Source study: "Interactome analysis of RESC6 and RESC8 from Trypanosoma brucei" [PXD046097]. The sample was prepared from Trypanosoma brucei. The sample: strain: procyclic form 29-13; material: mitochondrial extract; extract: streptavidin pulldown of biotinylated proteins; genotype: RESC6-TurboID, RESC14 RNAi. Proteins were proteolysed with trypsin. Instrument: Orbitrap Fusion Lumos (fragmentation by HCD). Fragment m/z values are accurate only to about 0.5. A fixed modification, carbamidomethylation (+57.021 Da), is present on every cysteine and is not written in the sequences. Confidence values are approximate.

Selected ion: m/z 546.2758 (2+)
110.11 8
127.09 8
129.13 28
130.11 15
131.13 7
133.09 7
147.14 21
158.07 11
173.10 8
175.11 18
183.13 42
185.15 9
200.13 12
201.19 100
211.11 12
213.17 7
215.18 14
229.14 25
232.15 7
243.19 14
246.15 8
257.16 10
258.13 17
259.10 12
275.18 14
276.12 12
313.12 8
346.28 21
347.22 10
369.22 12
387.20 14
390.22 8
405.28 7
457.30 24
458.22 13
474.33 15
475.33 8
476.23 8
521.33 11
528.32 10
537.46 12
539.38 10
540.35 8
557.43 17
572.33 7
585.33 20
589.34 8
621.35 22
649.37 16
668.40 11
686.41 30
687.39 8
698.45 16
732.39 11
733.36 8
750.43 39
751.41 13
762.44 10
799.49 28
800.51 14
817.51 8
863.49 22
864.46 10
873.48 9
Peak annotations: 201.19: a(2), 750.43: y(6), 799.49: b(7)-H2O, 129.13: y(1)-H2O, 229.14: b(2), 457.30: y(4)-NH3, 863.49: y(7), 621.35: y(5), 346.28: y(3), 147.14: y(1), 474.33: y(4), 275.18: y(2), 800.51: b(7)-H2O iso1, 751.41: y(6) iso1, 537.46: p-H2O++, 211.11: b(2)-H2O, 732.39: y(6)-H2O, 257.16: y(2)-H2O, 864.46: y(7) iso1, 817.51: b(7)
Likeliest peptide: EVIEM[Oxidation]QAQK
Chance of being right: 99%
Modified residues: oxidation on M5
Chemical formula: C45H78N12O17S
Precursor error: +3.8 ppm
Explained intensity: 46%
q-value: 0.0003
From protein: RNA-editing substrate-binding complex 6 protein domain-containing protein (Tb05.26K5.120, Q57ZX7)
Protein positions: 164-172
Protein's organism: Trypanosoma brucei